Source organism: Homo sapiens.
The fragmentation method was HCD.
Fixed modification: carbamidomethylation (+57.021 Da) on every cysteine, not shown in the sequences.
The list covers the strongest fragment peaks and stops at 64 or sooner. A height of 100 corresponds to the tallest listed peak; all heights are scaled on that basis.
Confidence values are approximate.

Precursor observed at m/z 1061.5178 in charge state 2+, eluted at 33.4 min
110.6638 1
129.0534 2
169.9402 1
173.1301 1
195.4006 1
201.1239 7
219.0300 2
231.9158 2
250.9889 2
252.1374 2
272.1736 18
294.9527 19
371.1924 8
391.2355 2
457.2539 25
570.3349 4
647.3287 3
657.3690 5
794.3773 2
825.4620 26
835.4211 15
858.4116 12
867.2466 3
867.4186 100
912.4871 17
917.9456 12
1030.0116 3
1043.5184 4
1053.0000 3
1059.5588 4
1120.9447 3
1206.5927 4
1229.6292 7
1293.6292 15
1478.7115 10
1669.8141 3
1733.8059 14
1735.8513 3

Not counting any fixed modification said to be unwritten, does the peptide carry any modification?
Yes, list oxidation on M11.

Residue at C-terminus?
R = arginine.

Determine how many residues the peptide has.
The peptide has 21 residues.

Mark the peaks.
mz,ion
867.4186,y17^2
825.4620,y8
457.2539,y4
272.1736,y2
912.4871,y9
835.4211,y17-CH4SO^2
1293.6292,y12
917.9456,y18^2
858.4116,y17-H2O^2
1478.7115,y14
371.1924,b4-H2O
1229.6292,y12-CH4SO
201.1239,b2
657.3690,y6
1059.5588,y10
1206.5927,y11
570.3349,y5
1053.0000,parent-NH3^2
173.1301,a2

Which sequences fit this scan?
{"VTSTPGTGQSM[Oxidation]FSPASIGQPR": "99%"}

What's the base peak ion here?
The signal at m/z 867.4186 is annotated y17^2: the last 17 residues (PGTGQSMFSPASIGQPR), charge 2+.

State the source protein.
Nucleoporin NUP35 (NUP35, Q8NFH5), residues 126 to 146.